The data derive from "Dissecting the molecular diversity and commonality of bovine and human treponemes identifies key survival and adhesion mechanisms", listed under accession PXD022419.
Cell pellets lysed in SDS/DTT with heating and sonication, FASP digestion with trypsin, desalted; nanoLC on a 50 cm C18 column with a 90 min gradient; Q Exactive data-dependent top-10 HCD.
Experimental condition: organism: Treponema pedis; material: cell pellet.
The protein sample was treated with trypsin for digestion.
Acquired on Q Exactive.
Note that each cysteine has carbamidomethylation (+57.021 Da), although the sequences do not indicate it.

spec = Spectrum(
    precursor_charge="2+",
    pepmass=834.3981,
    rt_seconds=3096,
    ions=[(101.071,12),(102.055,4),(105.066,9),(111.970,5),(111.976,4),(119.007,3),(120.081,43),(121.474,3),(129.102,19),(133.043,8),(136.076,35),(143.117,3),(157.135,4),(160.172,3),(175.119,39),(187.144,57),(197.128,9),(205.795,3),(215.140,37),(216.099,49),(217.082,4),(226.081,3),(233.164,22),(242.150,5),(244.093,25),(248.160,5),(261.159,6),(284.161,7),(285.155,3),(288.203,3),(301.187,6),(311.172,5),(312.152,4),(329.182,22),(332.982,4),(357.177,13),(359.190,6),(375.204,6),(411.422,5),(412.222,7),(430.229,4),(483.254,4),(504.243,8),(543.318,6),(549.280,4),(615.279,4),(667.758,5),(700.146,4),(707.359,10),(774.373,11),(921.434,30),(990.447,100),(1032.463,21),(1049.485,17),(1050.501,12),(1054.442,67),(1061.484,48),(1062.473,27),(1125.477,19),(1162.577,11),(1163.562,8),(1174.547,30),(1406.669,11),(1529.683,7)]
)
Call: TLSQLAPFM(+15.99)QNMDR (confidence 0.70); else TLSQLAPFMQNM(+15.99)DR (confidence 0.20)
These differ only in where the modification sits.
Source protein: Oligoendopeptidase F (TPE_0617, S5ZYI4)
Position in protein: 170-183
Assigned peaks (top candidate):
| m/z | ion |
|---|---|
| 101.071 | imm Q |
| 120.081 | imm F |
| 175.119 | y1 |
| 187.144 | a2 |
| 197.128 | b2-H2O |
| 215.140 | b2 |
| 284.161 | b3-H2O |
| 311.172 | LSQ-H2O internal |
| 329.182 | LSQ internal |
| 412.222 | b4-H2O |
| 430.229 | b4 |
| 543.318 | b5 |
| 990.447 | y8-CH4SO |
| 1054.442 | y8 |
| 1061.484 | y9-CH4SO |
| 1125.477 | y9 |
Probable co-eluting peptide: FINELQFGGENEIR [z=2] - b2 261.159, y2 288.203, b3 375.204, b4 504.243, y7 774.373, y10 1162.577